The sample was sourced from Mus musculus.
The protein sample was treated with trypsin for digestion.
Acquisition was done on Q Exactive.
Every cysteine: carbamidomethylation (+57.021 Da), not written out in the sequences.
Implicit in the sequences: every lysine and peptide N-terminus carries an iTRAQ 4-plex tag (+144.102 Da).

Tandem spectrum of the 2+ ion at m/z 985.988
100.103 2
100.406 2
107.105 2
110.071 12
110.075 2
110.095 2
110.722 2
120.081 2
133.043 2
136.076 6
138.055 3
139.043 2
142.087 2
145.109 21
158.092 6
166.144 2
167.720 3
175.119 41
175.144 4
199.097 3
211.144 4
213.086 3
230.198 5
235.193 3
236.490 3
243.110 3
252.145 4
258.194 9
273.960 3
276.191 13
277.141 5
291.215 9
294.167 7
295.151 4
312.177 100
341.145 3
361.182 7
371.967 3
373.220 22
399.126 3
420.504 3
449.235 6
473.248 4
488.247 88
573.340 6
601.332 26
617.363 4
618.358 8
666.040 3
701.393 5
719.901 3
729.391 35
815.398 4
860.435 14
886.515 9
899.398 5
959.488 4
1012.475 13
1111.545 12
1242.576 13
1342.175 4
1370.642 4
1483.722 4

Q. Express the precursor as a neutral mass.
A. Neutral mass: 1969.961 Da; formula: (m/z − 1.00728) × 2.

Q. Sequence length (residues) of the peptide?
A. Peptide length = 15 residues.

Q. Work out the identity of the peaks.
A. y2 = 312.18, b3 = 488.25, y1 = 175.12, b5 = 729.39, b4 = 601.33, b2 = 373.22, whole tag = 145.11, b6 = 860.44, y8 = 1012.48, y10 = 1242.58, imm H = 110.07, y9 = 1111.55, b1 = 258.19, y2-18 = 294.17, a4 = 573.34, y1-17 = 158.09, a5 = 701.39, a1 = 230.20, y7 = 899.40, y11 = 1370.64, y12 = 1483.72, b7 = 959.49, y2-17 = 295.15, int NQ = 243.11

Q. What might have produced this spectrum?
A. IDDLQMVLNQTEDHR - 0.99